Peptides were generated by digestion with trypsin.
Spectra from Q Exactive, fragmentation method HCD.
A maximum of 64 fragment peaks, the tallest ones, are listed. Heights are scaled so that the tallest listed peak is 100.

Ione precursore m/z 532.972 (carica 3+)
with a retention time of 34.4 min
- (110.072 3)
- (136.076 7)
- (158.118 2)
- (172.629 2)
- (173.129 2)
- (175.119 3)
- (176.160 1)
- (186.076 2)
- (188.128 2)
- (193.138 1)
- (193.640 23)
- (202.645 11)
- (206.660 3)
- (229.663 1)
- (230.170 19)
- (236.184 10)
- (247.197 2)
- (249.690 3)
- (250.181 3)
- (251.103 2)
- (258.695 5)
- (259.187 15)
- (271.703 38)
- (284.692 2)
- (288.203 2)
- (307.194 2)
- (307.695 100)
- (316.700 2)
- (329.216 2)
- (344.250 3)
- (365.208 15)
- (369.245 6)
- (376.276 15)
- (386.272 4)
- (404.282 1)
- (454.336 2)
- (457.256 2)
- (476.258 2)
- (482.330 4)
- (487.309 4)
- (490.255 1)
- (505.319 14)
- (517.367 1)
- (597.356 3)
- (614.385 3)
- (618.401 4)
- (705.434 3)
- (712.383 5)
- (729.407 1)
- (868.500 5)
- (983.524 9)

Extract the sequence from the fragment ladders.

The precursor ion (m/z 532.972, charge 3+) has a neutral mass of 1595.894 Da.

y ladder (C-terminus first), start = water + proton (19.018):
y1 376.276: +357.258 = K(+229.16)
y2 505.319: +129.043 = E
y3 618.401: +113.082 = L/I
y4 705.434: +87.033 = S
y5 868.500: +163.066 = Y
y6 983.524: +115.024 = D
Mass difference, last y ion to MH+: 613.38 = an unread stretch

b ladder (N-terminus first), start = proton (1.007):
b1 386.272: +385.265 = R with the terminal +229.16
b3 614.385: +228.113 = tentatively D + L/I, or E + V, or M + P, order unknown
b4 729.407: +115.022 = D

Together the steps give (tmt)-R[228.113 Da]DYSLEK(tmt), with each open stretch written as its mass. Mass does not tell L from I, so L stands for either.

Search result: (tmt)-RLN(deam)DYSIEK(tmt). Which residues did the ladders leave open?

228.113 Da is LN(deam), whose residues add up to 228.111.
Calculated mass 1595.892 Da; observed 1595.894 Da.

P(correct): 0.99
Fragment assignments: 136.08 Y immonium | 193.64 b_1++ | 230.17 whole tag | 250.18 b_2++ | 251.10 internal YS | 307.70 b_3++ | 365.21 b_4++ | 376.28 y_1+ | 386.27 b_1+ | 482.33 b_2-NH3+ | 487.31 y_2-H2O+ | 490.26 b_6++ | 505.32 y_2+ | 597.36 b_3-NH3+ | 614.39 b_3+ | 618.40 y_3+ | 705.43 y_4+ | 712.38 b_4-NH3+ | 729.41 b_4+ | 868.50 y_5+ | 983.52 y_6+